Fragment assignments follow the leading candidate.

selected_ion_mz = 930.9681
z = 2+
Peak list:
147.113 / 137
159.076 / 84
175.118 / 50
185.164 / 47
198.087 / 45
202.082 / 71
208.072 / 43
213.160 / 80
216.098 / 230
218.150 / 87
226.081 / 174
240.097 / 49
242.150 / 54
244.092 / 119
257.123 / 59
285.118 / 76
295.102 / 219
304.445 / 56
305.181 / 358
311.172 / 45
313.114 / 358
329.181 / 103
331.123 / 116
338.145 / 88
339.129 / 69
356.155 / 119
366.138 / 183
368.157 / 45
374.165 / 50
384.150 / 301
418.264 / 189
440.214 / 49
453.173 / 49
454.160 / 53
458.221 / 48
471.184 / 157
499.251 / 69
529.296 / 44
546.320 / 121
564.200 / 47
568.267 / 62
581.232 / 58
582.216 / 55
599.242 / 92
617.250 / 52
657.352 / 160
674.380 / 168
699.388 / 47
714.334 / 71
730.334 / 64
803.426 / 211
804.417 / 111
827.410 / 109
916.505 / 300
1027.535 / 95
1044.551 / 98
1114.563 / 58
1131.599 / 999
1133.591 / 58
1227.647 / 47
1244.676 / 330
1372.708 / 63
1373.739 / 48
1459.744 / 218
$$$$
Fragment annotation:
y1+	147.11
y2+	218.15
y3+	305.18
y4+	418.26
y5+	546.32
y6+	674.38
y7+	803.43
y8+	916.51
y9+	1044.55
y10+	1131.60
y11+	1244.68
b2+	244.09
b3+	331.12
b6+	617.25
b7+	730.33
y5-NH3+	529.30
y6-NH3+	657.35
y9-NH3+	1027.54
y10-NH3+	1114.56
y11-NH3+	1227.65
b2-H2O+	226.08
b3-H2O+	313.11
b4-H2O+	384.15
b5-H2O+	471.18
b6-H2O+	599.24
a2+	216.10
int. SA	159.08
int. NS	202.08
int. QI	242.15
int. QQ	257.12
int. SQI-H2O	311.17
int. SQI	329.18
int. SASQ	374.17
int. SQLE	458.22
int. QLEQ	499.25
Sequence: ENSASQISQLEQQLSAK
Confidence: 99%
Modifications: none; Elemental formula: C76H129N23O31; Calculated monoisotopic mass: 1859.9225 Da; Error: -0.4 ppm; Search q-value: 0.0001; Protein: Homeobox protein cut-like 1 (CUX1, P39880); Species: Homo sapiens; Measured neutral mass: 1859.922 Da

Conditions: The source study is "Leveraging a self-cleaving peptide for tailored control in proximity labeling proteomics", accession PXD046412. Sample source (organism): Homo sapiens. Sample conditions: material: cells; extract: streptavidin pull-down of biotinylated proteins. Digested with trypsin. The mass spectrometer was Q Exactive HF. Fragment m/z values are singly charged equivalents where a charge could be assigned, and as recorded otherwise.